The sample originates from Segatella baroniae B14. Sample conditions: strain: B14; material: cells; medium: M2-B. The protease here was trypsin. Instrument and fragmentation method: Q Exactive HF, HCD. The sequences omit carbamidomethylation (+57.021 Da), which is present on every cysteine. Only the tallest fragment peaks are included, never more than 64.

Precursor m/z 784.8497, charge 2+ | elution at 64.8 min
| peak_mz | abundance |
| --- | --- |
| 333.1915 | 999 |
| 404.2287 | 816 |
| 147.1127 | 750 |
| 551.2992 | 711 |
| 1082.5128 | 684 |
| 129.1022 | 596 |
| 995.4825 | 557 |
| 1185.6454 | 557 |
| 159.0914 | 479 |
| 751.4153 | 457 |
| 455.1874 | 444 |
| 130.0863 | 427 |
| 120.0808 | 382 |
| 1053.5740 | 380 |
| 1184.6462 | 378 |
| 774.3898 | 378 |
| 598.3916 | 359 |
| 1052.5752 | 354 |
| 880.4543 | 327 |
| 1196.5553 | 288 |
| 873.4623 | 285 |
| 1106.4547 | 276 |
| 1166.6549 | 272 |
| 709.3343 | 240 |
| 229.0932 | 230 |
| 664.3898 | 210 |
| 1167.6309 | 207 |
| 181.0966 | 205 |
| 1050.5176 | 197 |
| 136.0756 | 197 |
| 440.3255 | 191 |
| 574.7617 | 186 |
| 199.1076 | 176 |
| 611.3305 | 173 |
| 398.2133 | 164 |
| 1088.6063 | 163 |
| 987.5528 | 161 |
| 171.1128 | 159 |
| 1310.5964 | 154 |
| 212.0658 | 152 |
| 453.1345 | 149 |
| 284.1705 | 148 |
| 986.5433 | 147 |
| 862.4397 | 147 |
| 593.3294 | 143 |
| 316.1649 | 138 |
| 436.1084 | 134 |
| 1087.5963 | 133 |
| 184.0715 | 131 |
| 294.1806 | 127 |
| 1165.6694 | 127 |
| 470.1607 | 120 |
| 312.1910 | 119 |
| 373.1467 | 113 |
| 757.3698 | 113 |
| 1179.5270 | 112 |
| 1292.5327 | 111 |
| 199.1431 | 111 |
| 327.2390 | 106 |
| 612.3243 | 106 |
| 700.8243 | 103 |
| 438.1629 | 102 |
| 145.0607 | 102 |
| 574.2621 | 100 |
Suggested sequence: GSNNNSDESLFAWK (firm, 99%)
Theoretical neutral mass: 1567.6903 Da | Matched intensity: 50% | Backbone bonds with an ion: 11 of 13 | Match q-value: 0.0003 | Precursor neutral mass: 1567.685 Da
Interpreted peaks: y2 (333.1915); y3 (404.2287); y1 (147.1127); y4 (551.2992); y9 (1082.5128); y1-18 (129.1022); y8 (995.4825); immonium W (159.0914); y6 (751.4153); y1-17 (130.0863); immonium F (120.0808); y7 (880.4543); y10 (1196.5553); internal NN (229.0932); y11 (1310.5964); y7-18 (862.4397); y2-17 (316.1649); b5-17 (470.1607); b4 (373.1467); y10-17 (1179.5270); b2 (145.0607)
Apparently also in the isolation window: KVVISAPAGNDLPTIVYNVNHK (3+, m/z 783.77): y2 (284.1705); b3 (327.2390); y3 (398.2133); b4 (440.3255); b6 (598.3916); y6 (774.3898); y7 (873.4623); y8 (986.5433); b11 (1052.5752); y10 (1184.6462)